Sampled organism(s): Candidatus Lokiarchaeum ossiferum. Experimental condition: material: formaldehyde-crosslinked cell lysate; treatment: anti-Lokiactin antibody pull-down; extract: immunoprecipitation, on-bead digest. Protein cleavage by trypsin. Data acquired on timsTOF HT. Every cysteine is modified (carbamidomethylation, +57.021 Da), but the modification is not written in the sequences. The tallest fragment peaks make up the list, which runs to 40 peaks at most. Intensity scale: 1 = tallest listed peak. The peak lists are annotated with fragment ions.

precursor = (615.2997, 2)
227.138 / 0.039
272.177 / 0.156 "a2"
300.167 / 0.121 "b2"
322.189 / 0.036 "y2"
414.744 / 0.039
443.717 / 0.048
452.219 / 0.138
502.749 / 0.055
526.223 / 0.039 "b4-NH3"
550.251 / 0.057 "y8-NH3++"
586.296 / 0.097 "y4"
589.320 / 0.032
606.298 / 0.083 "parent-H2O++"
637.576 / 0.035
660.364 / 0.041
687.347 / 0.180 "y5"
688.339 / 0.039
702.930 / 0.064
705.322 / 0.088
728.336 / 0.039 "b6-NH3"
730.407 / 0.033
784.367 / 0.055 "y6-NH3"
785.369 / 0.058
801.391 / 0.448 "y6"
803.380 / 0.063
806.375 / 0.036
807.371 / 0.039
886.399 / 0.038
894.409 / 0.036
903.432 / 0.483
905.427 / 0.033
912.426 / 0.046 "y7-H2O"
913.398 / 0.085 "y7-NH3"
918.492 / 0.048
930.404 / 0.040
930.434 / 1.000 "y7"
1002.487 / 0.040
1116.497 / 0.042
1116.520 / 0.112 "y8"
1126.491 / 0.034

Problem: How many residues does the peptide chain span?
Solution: Peptide length = 9 residues.

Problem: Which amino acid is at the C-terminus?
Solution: R, arginine.

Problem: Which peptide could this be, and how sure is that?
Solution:
* LWENTTYFR | 99%

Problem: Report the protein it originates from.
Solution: 2-amino-3-ketobutyrate coenzyme A ligase (NEF87_000165, A0ABY6HKG1), residues 299 to 307.

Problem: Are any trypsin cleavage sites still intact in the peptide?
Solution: Zero.

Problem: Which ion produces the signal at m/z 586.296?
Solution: m/z 586.296 corresponds to y4, i.e. the last 4 residues (TYFR), charge 1+.